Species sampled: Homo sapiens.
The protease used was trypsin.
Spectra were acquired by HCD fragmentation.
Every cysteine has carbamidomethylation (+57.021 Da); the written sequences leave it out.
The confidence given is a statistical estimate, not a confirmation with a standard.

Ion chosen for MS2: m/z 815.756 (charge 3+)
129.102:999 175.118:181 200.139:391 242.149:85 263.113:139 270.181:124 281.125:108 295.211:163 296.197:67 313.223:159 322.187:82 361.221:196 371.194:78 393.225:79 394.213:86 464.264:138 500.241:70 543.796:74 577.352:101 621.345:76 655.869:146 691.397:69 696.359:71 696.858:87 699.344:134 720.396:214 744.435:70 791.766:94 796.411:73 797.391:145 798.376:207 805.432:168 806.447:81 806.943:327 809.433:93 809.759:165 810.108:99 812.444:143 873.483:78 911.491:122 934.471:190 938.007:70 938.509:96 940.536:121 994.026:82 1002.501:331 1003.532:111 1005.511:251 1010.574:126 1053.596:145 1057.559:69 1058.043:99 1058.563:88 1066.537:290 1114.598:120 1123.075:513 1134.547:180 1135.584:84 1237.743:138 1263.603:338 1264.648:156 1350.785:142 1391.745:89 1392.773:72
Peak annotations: 175.118 y1 +R, 322.187 y2 +F, 393.225 y3 +A, 464.264 y4 +A, 577.352 y5 +L, 691.397 y6 +N, 805.432 y7 +N, 934.471 y8 +E, 1005.511 y9 +A, 1134.547 y10 +E, 1263.603 y11 +E, 696.359 y12^2 +K, 1002.501 y17^2, 1066.537 y18^2 +Q, 1123.075 y19^2 +L, 200.139 b2 +AK, 313.223 b3 +L, 812.444 b7, 1053.596 b9 +QL, 655.869 b11^2 +KE, 720.396 b12^2 +E, 1135.584 b20^2, 295.211 b3-H2O, 296.197 b3-NH3, 809.433 p-H2O^3, 809.759 p-NH3^3, 242.149 internal LQ, 371.194 internal LQE, 696.858 y12^2+i
Best candidate: AKLQEEIQLKEEAENNLAAFR with an M+1 precursor (prob. 90%)
Mods: none
Explained intensity: 51%
Protein's organism: Homo sapiens
Order not shown by the fragments: A1-K2, E5-I7, Q8-L9